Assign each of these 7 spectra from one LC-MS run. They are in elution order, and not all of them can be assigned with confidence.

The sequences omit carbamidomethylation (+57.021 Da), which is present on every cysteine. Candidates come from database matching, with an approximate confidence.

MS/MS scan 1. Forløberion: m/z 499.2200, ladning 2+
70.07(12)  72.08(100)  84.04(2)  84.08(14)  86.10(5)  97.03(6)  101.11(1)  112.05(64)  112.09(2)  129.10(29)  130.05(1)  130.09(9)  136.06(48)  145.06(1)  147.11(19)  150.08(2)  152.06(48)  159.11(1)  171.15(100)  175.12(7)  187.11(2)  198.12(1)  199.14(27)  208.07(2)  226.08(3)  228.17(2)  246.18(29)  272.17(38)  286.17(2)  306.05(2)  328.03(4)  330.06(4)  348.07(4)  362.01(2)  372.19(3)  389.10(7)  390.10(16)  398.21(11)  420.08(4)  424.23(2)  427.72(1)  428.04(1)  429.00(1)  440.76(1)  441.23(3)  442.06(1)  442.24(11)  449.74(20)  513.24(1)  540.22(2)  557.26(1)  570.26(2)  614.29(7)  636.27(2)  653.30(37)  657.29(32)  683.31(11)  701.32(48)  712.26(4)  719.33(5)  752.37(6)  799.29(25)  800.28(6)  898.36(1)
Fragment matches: y1 (175.12), y2 (272.17), y4 (540.22), y6 (712.26), y7 (799.29), y8 (898.36), b2 (199.14), b3 (286.17), y4-H3PO4 (442.24), y5-H3PO4 (557.26), y6-H3PO4 (614.29), y7-H3PO4 (701.32), a2 (171.15), internal SG (145.06), internal VS-CO (159.11), internal VS (187.11), Imm-P (70.07), Imm-V (72.08), Imm-R-NH3 (112.09)
Peptide candidates:
1) VVSGDTS[+79.9663]PR, probable, 90%
2) VVSGDT[+79.9663]SPR, unlikely, 10%
Formula: C37H65N12O18P
Specificity: one end was not made by the enzyme

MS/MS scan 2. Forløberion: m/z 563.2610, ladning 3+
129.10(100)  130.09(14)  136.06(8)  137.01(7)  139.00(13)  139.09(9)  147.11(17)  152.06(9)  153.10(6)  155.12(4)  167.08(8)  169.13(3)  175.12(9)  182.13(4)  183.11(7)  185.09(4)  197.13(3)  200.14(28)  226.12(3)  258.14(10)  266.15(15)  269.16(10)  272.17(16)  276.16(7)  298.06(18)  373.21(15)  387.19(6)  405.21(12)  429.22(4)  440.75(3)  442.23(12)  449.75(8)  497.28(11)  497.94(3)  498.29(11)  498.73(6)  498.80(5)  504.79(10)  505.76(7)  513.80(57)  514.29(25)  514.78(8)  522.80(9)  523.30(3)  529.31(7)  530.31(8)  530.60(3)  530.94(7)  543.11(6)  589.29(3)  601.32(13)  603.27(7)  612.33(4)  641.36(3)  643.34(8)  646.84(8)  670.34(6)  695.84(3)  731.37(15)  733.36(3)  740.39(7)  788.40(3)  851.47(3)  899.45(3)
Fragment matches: y1 (175.12), b2 (258.14), b10++ (603.27)
Peptide candidates:
1) KEDAYPEESRSYGR isolated at M+1, unlikely, 30%
2) DNPRTSCAQRDDPR, unlikely, 15%

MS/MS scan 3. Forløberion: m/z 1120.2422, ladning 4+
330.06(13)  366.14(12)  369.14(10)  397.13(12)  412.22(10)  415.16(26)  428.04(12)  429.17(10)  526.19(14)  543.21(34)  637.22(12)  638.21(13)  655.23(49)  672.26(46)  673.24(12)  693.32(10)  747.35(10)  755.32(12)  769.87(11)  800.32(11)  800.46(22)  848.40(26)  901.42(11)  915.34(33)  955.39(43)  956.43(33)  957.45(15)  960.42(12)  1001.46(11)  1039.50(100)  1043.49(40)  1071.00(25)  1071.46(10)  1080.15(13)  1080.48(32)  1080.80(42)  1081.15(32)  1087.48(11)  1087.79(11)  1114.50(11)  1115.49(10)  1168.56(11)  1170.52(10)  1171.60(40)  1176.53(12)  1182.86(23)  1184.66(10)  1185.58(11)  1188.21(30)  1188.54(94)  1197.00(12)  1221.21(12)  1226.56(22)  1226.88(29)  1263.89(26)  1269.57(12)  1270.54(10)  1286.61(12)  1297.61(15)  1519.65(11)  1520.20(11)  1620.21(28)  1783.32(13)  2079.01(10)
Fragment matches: y7 (800.46), y10 (1171.60), y11 (1286.61), y15++ (848.40), y19++ (1039.50), y19+++ (693.32), y29++ (1620.21), y29+++ (1080.48), y32+++ (1188.54), y33+++ (1226.88), y34+++ (1269.57), b4 (415.16), b5 (543.21), b6 (672.26), b7 (800.32), b8 (915.34), b5-NH3 (526.19), b6-NH3 (655.23), internal PNIS (412.22), internal GNQE (429.17)
Peptide candidates:
1) DQGNQEQDPNISN[+0.9840]GEEEEEKEPGEVGTHNDNQEGKTELPR, likely, 70%
2) DQGNQEQDPNISNGEEEEEKEPGEVGTHNDNQEGKTELPR isolated at M+1, unlikely, 5%

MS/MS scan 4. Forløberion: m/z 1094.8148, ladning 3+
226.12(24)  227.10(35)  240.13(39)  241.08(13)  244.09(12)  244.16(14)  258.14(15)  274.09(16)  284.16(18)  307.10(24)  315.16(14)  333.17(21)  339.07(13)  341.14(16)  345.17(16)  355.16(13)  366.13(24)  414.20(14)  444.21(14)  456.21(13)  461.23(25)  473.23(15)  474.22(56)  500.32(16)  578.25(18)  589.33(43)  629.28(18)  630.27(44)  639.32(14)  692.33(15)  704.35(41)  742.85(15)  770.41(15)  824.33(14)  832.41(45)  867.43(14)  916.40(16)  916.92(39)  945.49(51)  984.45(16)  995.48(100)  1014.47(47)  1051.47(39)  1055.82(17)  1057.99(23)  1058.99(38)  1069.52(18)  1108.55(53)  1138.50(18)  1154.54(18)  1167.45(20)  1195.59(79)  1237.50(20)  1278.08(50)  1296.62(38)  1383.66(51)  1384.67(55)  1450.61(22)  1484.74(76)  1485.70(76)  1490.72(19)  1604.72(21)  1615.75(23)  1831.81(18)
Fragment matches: y3 (333.17), y4 (461.23), y5 (589.33), y6 (704.35), y7 (832.41), y8 (995.48), y9 (1108.55), y10 (1195.59), y11 (1296.62), y12 (1383.66), y12++ (692.33), y13 (1484.74), y13++ (742.85), y14 (1615.75), y16 (1831.81), y16++ (916.40), y18++ (1014.47), y19++ (1057.99), y23++ (1278.08), b3 (345.17), b4 (473.23), b7 (824.33), b10 (1167.45), b13 (1450.61), y3-H2O (315.16), y4-NH3 (444.21), b4-NH3 (456.21), b6-H3PO4 (629.28), internal EK-H2O (240.13), internal QD (244.09), internal EK (258.14), internal VSP (284.16), y12 isotope (1384.67)
Peptide candidates:
1) SEKQS[+79.9663]SPDQ[+0.9840]VSPVSEMTSTSLYQDKQEGK isolated at M+1, likely, 75%
2) SEKQ[+0.9840]S[+79.9663]SPDQVSPVSEMTSTSLYQDKQEGK isolated at M+1, unlikely, 10%

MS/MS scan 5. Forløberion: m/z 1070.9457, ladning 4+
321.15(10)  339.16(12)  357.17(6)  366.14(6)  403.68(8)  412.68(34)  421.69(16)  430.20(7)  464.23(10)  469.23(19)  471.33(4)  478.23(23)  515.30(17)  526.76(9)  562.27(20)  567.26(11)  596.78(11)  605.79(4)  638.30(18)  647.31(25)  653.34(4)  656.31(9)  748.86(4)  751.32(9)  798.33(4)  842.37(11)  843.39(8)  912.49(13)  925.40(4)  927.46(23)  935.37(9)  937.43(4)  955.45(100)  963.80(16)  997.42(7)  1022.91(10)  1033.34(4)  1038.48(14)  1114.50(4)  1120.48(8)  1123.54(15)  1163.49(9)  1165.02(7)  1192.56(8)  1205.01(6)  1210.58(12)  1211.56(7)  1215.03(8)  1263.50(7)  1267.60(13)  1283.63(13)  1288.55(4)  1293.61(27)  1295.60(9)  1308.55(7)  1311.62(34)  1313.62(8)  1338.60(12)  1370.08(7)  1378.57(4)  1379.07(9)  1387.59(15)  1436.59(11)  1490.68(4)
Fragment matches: y4 (515.30), b4 (430.20), b5 (567.26), b8 (842.37), b8++ (421.69), b9 (955.45), b9++ (478.23), b10++ (526.76), b11 (1123.54), b11++ (562.27), b12 (1210.58), b12++ (605.79), b13 (1311.62), b13++ (656.31), y6-H3PO4 (751.32), y8-H2O (1033.34), y26-H3PO4++ (1436.59), b8-H2O++ (412.68), b9-H2O (937.43), b9-H2O++ (469.23), b12-H2O (1192.56), b12-H2O++ (596.78), b13-H2O (1293.61), b13-H2O++ (647.31), a9 (927.46), a13 (1283.63), internal PAST (357.17)
Peptide candidates:
1) SRGEHSSTLPASTPSYTSGTS[+79.9663]PTSLSSLEEDSDS[+79.9663]S[+79.9663]PSRR, unlikely, 25%
2) SRGEHSSTLPASTPS[+79.9663]YTSGTSPTSLSSLEEDSDS[+79.9663]S[+79.9663]PSRR, unlikely, 10%
3) SRGEHSSTLPASTPSYTSGTSPTSLSSLEEDS[+79.9663]DS[+79.9663]S[+79.9663]PSRR, unlikely, 10%
4) SRGEHSSTLPASTPSYTS[+79.9663]GTSPTSLSSLEEDSDS[+79.9663]S[+79.9663]PSRR, unlikely, 5%

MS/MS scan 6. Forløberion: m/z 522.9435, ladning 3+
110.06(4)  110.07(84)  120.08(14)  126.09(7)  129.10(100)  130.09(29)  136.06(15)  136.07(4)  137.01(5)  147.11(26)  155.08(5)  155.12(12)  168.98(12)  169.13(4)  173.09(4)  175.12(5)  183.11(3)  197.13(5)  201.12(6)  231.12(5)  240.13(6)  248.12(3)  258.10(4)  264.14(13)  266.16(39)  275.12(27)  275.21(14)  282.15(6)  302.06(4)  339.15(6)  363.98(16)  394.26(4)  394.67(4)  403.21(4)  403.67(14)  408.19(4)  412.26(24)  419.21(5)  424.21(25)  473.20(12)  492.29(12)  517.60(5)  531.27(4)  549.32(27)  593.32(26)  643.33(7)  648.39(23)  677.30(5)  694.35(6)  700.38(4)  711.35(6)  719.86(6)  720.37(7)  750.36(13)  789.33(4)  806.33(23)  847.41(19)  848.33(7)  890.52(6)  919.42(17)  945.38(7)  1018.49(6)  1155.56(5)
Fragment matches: y1 (147.11), y2 (275.21), y3 (412.26), y4 (549.32), y5 (648.39), y7 (890.52), y10++ (643.33), y11++ (719.86), b2 (282.15), b3 (419.21), b5 (677.30), b5++ (339.15), b6 (806.33), b6++ (403.67), b7 (919.42), b8 (1018.49), b9 (1155.56), y1-H2O (129.10), y1-NH3 (130.09), y3-H2O (394.26), y11-NH3++ (711.35), b2-H2O (264.14), b6-NH3 (789.33), b6-H2O++ (394.67), internal HK (266.16), internal HH (275.12), Imm-H (110.07), y11++ isotope (720.37)
Peptide candidates:
1) KH[+15.9949]HEEEIVHHKK, likely, 75%

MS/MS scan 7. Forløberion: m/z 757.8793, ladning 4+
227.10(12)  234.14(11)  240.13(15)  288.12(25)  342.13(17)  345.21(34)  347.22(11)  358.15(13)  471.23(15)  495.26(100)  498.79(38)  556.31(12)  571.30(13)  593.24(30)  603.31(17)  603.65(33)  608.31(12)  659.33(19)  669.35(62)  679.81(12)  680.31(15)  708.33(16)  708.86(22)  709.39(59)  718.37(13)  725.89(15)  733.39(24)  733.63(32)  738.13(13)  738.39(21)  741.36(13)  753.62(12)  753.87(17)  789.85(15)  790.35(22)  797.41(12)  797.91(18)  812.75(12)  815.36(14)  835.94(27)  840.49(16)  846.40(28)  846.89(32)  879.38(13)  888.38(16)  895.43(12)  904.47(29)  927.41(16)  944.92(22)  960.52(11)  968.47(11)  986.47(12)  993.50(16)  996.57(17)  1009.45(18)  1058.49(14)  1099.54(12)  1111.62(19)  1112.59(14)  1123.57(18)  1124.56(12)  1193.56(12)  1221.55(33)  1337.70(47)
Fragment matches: y3 (345.21), y5 (571.30), y7 (840.49), y9 (996.57), y9++ (498.79), y10 (1111.62), y10++ (556.31), y12 (1337.70), y12++ (669.35), y13++ (725.89), y15++ (835.94), y16++ (904.47), y16+++ (603.31), y22+++ (812.75), b5 (593.24), b10 (1058.49), b11 (1221.55), b12++ (679.81), b13++ (708.33), b14++ (789.85), b15++ (846.40), b24+++ (895.43), y6-H2O (709.39), y20-H2O++ (1112.59), b5-H3PO4 (495.26), b5-H2O++ (288.12), b9-H2O (927.41), b10-H3PO4 (960.52), b11-H3PO4 (1123.57), b13-H3PO4++ (659.33), b15-H3PO4++ (797.41), a11 (1193.56), precursor-H3PO4++++ (733.39), precursor-NH3++++ (753.62), internal PE (227.10), internal PEN[+0.9840] (342.13), internal YHG (358.15), internal LYHG (471.23), y16+++ isotope (603.65), b12++ isotope (680.31), precursor-H3PO4++++ isotope (733.63), precursor-NH3++++ isotope (753.87), b15-H3PO4++ isotope (797.91), b15++ isotope (846.89)
Peptide candidates:
1) SPART[+79.9663]PPASLYHGYLPEN[+0.9840]GVLRPEPTK, probable, 90%
Formula: C133H207N36O43P

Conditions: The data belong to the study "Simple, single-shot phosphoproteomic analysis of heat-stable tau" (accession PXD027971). The study covers Macaca mulatta and Rattus norvegicus. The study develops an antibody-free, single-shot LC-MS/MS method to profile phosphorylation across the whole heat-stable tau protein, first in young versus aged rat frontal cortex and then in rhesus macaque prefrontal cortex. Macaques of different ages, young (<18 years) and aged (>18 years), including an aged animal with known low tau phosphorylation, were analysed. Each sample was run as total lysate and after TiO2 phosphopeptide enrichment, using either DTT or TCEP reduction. Conditions of this sample: material: dorsolateral prefrontal cortex; time: 7 years of age; age group: young; extract: heat-stable fraction, TiO2 phosphopeptide enrichment. Digest: trypsin. What were the spectra measured on? Q Exactive.